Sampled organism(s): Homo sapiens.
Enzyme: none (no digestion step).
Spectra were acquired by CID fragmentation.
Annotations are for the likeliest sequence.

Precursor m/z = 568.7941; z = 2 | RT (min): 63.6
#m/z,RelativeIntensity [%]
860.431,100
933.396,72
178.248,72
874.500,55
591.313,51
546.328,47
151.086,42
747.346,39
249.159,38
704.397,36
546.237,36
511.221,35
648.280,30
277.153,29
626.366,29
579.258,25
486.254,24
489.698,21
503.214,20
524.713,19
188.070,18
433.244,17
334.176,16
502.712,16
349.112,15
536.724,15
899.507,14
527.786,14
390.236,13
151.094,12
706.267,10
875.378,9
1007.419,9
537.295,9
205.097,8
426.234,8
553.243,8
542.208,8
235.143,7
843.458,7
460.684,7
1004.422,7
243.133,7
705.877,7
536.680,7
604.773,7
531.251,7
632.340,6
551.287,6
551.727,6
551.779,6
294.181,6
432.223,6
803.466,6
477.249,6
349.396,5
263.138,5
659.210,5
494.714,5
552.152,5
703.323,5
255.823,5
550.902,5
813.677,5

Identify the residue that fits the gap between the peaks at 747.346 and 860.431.
Gap 113.085: leucine or isoleucine (L/I), residue mass 113.084.

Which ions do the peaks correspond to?
511.22: y4 | 648.28: y5 +H | 747.35: y6 +V | 860.43: y7 +I | 277.15: b2 +LY | 390.24: b3 +I | 626.37: b5 +VH | 486.25: b8^2+ +PTM[Oxidation] | 477.25: b8-H2O^2+ | 249.16: a2

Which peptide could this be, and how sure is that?
LYIVHPTM[Oxidation]F
Confidence in the match: firm, 99%
Looks chimeric with: SEDNIM[Oxidation]QVW (2+, m/z 569.25): 205.10: y1 | 432.22: y3 | 579.26: y4 | 706.27: b6 | 933.40: b8